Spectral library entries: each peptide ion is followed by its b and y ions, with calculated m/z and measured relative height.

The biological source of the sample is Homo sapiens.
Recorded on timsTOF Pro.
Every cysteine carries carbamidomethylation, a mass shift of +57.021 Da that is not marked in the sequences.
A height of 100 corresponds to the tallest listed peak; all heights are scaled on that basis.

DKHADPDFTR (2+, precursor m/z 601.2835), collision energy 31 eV
381.188=100%[b3+] 423.235=75%[y3+]
452.225=53%[b4+] 567.252=93%[b5+]
635.315=83%[y5+] 750.342=53%[y6+]
779.332=44%[b7+] 821.379=53%[y7+]
958.438=13%[y8+]

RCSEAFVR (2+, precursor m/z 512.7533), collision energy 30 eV
421.256=68%[y3+] 492.293=86%[y4+]
533.214=100%[b4+] 604.251=79%[b5+]
621.336=80%[y5+] 708.367=58%[y6+]
751.319=84%[b6+] 850.388=35%[b7+]
868.398=79%[y7+]

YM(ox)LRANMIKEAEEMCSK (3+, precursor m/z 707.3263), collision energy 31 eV
383.189=70%[b6++] 427.673=85%[y7++]
569.299=87%[b9++] 580.291=100%[b4+]
651.328=88%[b5+] 735.325=48%[y12++]
854.338=43%[y7+] 983.381=44%[y8+]

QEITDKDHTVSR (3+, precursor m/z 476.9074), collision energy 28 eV
262.151=62%[y2+] 361.219=48%[y3+]
462.267=100%[y4+] 472.240=53%[b4+]
479.241=66%[y8++] 529.765=87%[y9++]
534.751=44%[b9++] 586.307=60%[y10++]
599.326=43%[y5+] 714.353=34%[y6+]
715.362=32%[b6+] 842.448=29%[y7+]
957.475=50%[y8+] 1058.522=24%[y9+]